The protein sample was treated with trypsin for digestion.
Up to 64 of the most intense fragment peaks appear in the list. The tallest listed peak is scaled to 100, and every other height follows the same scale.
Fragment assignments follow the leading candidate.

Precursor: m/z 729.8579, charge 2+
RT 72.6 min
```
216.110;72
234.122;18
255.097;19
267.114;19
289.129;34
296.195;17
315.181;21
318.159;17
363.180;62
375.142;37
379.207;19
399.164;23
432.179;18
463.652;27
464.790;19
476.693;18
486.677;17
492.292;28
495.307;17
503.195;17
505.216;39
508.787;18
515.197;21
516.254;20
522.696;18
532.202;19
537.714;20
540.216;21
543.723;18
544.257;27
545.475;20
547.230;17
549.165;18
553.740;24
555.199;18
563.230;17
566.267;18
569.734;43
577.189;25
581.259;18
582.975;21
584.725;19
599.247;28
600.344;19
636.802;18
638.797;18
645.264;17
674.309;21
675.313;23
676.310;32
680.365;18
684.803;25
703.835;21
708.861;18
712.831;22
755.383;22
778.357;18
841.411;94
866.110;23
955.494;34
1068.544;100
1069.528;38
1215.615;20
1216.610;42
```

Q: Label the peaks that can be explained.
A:
216.110 a1+
363.180 a2+
379.207 y3+
492.292 y4+
505.216 b3+
841.411 y7+
1068.544 y9+
1215.615 y10+

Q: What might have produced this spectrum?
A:
  [Carbamidomethyl]-WFNISFDIFGR	very likely

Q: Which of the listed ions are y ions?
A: y3, y4, y7, y9 and y10.

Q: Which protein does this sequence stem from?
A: Methionine--tRNA ligase, cytoplasmic (MARS1, P56192), residues 346 to 356.

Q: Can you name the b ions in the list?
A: b3.